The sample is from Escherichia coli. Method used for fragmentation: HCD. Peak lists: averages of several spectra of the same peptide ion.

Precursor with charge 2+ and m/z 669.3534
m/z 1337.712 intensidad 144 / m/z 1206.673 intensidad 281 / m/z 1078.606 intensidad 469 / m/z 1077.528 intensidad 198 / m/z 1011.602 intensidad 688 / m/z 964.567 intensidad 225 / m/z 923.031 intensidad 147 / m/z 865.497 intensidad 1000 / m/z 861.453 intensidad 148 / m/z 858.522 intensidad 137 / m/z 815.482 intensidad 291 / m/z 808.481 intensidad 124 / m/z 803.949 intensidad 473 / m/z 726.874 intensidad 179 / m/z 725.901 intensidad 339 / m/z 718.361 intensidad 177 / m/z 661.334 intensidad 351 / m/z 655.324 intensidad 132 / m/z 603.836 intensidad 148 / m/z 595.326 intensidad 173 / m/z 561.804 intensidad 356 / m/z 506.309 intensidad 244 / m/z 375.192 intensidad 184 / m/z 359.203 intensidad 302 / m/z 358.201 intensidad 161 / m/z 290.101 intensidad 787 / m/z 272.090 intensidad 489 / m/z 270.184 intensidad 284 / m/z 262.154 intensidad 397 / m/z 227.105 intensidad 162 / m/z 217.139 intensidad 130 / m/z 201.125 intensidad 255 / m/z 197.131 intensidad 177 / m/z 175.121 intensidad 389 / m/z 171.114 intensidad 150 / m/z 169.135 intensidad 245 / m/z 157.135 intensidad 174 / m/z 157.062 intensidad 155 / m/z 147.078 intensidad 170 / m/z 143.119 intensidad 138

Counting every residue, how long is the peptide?
12 amino acid residues.

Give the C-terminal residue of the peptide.
The residue is arginine (R).

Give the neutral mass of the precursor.
Taking the proton mass 1.00728 off the m/z and then multiplying by 2 gives 1336.692 Da.

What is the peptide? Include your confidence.
MQNVGTAYAVKR
Estimated probability: 99%

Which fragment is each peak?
{"175.12": "y1", "595.33": "y11-NH3²⁺", "603.84": "y11²⁺", "808.48": "y7", "865.50": "y8", "964.57": "y9", "1078.61": "y10", "1206.67": "y11", "1337.71": "p"}

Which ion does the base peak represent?
At m/z 865.497 the ion is y8, which denotes the last 8 residues (GTAYAVKR), charge 1+.

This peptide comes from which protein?
Ion-translocating oxidoreductase complex subunit C (rsxC, P77611), residues 273 to 284.

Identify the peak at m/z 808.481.
m/z: 808.481 | Ion: y7 | Description: the last 7 residues (TAYAVKR), charge 1+